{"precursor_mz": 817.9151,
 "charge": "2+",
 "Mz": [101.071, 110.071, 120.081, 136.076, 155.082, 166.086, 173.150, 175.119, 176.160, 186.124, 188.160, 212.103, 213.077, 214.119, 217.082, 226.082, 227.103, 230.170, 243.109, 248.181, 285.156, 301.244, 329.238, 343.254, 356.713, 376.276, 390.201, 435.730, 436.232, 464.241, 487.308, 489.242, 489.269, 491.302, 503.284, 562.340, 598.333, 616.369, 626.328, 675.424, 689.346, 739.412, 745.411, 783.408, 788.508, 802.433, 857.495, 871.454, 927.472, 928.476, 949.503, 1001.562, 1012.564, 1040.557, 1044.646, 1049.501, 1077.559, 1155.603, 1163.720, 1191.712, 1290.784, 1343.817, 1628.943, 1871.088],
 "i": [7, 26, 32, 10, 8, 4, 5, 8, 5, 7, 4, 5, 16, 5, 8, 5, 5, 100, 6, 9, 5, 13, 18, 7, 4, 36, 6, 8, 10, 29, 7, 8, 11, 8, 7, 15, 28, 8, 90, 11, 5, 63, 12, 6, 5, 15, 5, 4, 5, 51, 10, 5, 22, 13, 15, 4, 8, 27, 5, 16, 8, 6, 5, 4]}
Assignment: (tmt)-VC(cam)HLMGINVTDF (0.99)
Chemical formula: C69[13C]4H116N17[15N]O20S2
Theoretical neutral mass: 1633.8159 Da
Backbone bonds with an ion: 7 of 11
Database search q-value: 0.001
Protein match: Myosin-11 (MYH11, P35749)
Protein positions: 381-392
Taxon: Homo sapiens
Measured neutral mass: 1633.816 Da
Termini: one end was not made by the enzyme
Explained peaks: 166.086 [y1], 329.238 [b1], 489.269 [b2], 626.328 [b3], 739.412 [b4], 927.472 [b6], 464.241 [b6^2+], 1040.557 [b7], 301.244 [a1], 598.333 [a3], 1012.564 [a7], 285.156 [int(GIN)], 110.071 [H immonium], 120.081 [F immonium], 230.170 [cleaved tag]

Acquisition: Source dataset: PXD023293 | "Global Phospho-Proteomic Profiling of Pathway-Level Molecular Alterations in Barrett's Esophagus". Species of origin: Homo sapiens. Conditions of this sample: material: esophageal biopsy; multiplexed: Barrett's esophagus, paired adjacent normal and non-Barrett's control biopsies. The protein sample was treated with trypsin for digestion. What were the spectra measured on? Q Exactive HF-X. Fragment m/z values are singly charged equivalents where a charge could be assigned, and as recorded otherwise.